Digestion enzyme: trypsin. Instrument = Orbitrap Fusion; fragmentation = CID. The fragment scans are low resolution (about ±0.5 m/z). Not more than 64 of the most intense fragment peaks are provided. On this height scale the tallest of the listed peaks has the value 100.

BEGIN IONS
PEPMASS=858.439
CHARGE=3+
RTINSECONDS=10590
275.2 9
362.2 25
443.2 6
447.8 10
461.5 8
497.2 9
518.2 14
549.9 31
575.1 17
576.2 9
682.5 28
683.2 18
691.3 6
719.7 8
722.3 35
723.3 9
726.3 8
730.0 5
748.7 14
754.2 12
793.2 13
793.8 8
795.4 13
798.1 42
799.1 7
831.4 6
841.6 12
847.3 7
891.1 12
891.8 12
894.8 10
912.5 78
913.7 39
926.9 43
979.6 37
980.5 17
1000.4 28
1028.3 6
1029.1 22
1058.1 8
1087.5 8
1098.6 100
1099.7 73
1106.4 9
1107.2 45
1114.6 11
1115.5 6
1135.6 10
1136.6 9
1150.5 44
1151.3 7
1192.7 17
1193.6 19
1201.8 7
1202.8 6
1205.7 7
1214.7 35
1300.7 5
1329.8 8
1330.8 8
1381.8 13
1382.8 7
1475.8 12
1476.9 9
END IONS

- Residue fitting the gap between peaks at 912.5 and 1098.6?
  Gap: 186.1 | Match: tryptophan (W) | Residue mass: 186.1

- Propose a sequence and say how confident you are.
  (+229.16)-VNPDASVWPSVGGVWAFGGVSGAQ
Confidence: 99%
Next best: none

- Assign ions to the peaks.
  - b8, 1098.6
- b7, 912.5
- b8 isotope, 1099.7
- b21 2+, 1150.5
- b16 2+, 926.9
- b14 2+, 798.1
- b7 isotope, 913.7
- y10, 979.6
- y8, 722.3
- b8 2+, 549.9
- b17 2+, 1000.4
- y4, 362.2
- y7, 575.1
- y13, 1192.7
- y10 isotope, 980.5
- b13 2+, 748.7
- y6, 518.2
- y9, 793.2
- b11, 1381.8
- b6-H2O, 795.4
- b15 2+, 891.1
- y16, 1475.8
- y12, 1135.6
- y3, 275.2
- y8 isotope, 723.3
- y16 isotope, 1476.9
- b20 2+, 1106.4
- y12 isotope, 1136.6
- y7 isotope, 576.2
- y5, 461.5
- b5, 726.3
- b12 2+, 719.7
- b11 isotope, 1382.8

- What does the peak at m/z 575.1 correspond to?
  m/z: 575.1 | Ion: y7 | Description: the last 7 residues (GGVSGAQ), charge 1+